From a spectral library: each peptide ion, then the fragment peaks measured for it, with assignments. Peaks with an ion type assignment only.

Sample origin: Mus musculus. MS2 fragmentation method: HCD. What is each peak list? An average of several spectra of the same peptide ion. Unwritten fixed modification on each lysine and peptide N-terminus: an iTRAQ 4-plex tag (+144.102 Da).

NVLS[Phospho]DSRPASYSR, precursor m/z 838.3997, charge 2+
112.087,2.3 imm. R-17
145.108,5.3 tag ion
157.108,1.2 y1-18
169.097,1.1 internal PA
175.118,6.7 y1
259.151,7.0 b1
330.225,2.2 a2
358.219,6.7 b2
443.309,1.5 a3
462.237,11.5 y8^2
471.303,4.6 b3
540.325,2.0 b4-98
655.349,9.3 b5-98
660.336,1.6 y12-98^2
662.326,1.2 y6-18
680.333,6.9 y6
789.408,100.0 p-98^2
898.482,2.2 b7-98
905.458,2.2 y8-18
906.444,4.3 y8-17
923.462,7.6 y8
1107.509,1.7 y10-98
Confidence: 0.95

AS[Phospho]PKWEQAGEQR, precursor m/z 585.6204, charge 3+
101.071,9.6 imm. Q
102.055,7.5 imm. E
112.087,8.2 imm. R-17
145.110,38.1 tag ion
158.092,10.2 y1-17
175.119,37.2 y1
188.152,24.1 a1
216.148,16.4 b1
285.169,100.0 b2-98
286.151,9.6 y2-17
303.178,75.3 y2
327.714,16.7 b4-98^2
376.702,14.4 b4^2
383.148,5.4 b2
420.753,10.1 b5-98^2
485.274,21.9 b6-98^2
489.241,20.8 y4
549.303,12.4 b7-98^2
552.963,63.7 p-98^3
560.279,29.0 y5
598.289,5.6 b7^2
613.334,7.1 b9-98^2
638.329,11.5 y9^2
671.308,9.3 y6-17
677.853,15.2 b10-98^2
685.383,6.2 internal PKWE
686.858,54.6 y10^2
688.337,28.5 y6
721.370,8.7 y11-98^2
735.369,8.7 b4-17
799.367,6.7 y7-18
817.379,22.3 y7
1003.459,30.1 y8
Confidence: 0.99